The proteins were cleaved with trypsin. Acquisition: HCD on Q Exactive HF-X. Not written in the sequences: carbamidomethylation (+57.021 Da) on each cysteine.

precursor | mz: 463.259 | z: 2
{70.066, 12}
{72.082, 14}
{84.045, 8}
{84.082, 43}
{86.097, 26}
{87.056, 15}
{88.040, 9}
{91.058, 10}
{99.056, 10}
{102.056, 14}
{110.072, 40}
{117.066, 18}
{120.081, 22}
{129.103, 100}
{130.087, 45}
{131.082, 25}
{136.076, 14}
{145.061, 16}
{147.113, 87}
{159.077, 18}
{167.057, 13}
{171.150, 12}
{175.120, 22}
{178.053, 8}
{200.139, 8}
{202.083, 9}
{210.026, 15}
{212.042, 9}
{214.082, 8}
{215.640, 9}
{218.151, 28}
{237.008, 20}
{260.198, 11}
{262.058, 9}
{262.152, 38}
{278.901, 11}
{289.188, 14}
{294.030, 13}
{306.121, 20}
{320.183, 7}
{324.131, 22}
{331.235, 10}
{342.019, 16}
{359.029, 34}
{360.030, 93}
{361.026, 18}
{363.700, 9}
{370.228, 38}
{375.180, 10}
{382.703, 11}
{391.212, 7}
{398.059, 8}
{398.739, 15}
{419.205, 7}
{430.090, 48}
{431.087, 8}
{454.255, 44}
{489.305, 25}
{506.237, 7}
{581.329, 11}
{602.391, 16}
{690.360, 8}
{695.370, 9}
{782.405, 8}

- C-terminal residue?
  K, that is, lysine.

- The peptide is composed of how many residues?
  Peptide length = 9 residues.

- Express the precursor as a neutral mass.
  The value is 924.503 Da, the product of (m/z − 1.00728) and 2.

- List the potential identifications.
  EGHLSIAAK (firm)

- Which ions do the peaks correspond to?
  84.045 = immonium E-H2O | 84.082 = immonium K-NH3 | 86.097 = immonium L/I | 102.056 = a1 | 110.072 = immonium H | 129.103 = y1-H2O | 130.087 = y1-NH3 | 147.113 = y1 | 159.077 = a2 | 200.139 = y2-H2O | 218.151 = y2 | 289.188 = y3 | 306.121 = b3-H2O | 324.131 = b3 | 370.228 = y7²⁺ | 398.739 = y8²⁺ | 419.205 = b4-H2O | 454.255 = parent-H2O²⁺ | 489.305 = y5 | 506.237 = b5-H2O | 602.391 = y6 | 690.360 = b7-H2O
Probable co-eluting peptide: GSSNSYAIK, charge 2, m/z 463.73; its peaks: 145.061 = b2 | 260.198 = y2 | 331.235 = y3 | 581.329 = y5 | 695.370 = y6 | 782.405 = y7